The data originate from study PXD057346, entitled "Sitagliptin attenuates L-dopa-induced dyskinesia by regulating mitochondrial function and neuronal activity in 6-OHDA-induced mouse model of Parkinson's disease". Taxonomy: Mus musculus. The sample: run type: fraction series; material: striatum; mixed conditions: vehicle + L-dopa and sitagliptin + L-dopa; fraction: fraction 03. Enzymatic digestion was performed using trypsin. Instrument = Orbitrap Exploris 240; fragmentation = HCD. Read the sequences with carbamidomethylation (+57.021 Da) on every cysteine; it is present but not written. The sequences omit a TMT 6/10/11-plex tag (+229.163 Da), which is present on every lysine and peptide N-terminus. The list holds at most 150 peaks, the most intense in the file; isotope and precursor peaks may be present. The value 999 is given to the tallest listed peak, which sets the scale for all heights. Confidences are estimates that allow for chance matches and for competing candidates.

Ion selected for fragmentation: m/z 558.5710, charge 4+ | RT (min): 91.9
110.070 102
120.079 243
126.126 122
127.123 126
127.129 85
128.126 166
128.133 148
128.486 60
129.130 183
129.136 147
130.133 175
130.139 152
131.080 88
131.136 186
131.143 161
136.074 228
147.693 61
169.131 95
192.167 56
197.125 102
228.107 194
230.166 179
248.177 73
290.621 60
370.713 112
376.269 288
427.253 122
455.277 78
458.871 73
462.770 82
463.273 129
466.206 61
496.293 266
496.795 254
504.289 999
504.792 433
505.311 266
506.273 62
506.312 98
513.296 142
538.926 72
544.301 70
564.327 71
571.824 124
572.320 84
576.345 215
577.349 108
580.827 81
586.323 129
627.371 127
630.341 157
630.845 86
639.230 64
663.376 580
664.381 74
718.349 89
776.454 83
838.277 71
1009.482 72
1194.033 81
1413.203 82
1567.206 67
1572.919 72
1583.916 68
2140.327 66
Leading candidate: IHFP[+15.9949]LATYAPVISAEK
Est. probability: 0.60
Runners-up: IH[+15.9949]FPLATYAPVISAEK 0.10
Precursor neutral mass: 2230.255 Da
Marked peaks, assuming the first: y1 = 376.269; y2 = 505.311; y3 = 576.345; y4 = 663.376; y5 = 776.454; b3 = 627.371; b4 2+ = 370.713; b5 2+ = 427.253; b6 2+ = 462.770; b7 2+ = 513.296; b9 2+ = 630.341; b7-H2O 2+ = 504.289; internal PV-CO = 169.131; internal PV = 197.125; immonium H = 110.070; immonium F = 120.079; immonium Y = 136.074; intact tag = 230.166; tag reporter = 126.126; tag reporter = 127.123; tag reporter = 127.129; tag reporter = 128.126; tag reporter = 128.133; tag reporter = 129.130; tag reporter = 129.136; tag reporter = 130.133; tag reporter = 130.139; tag reporter = 131.136; tag reporter = 131.143; b7-H2O 2+ 13C = 504.792; y2 13C = 506.312; y3 13C = 577.349; b9 2+ 13C = 630.845; y4 13C = 664.381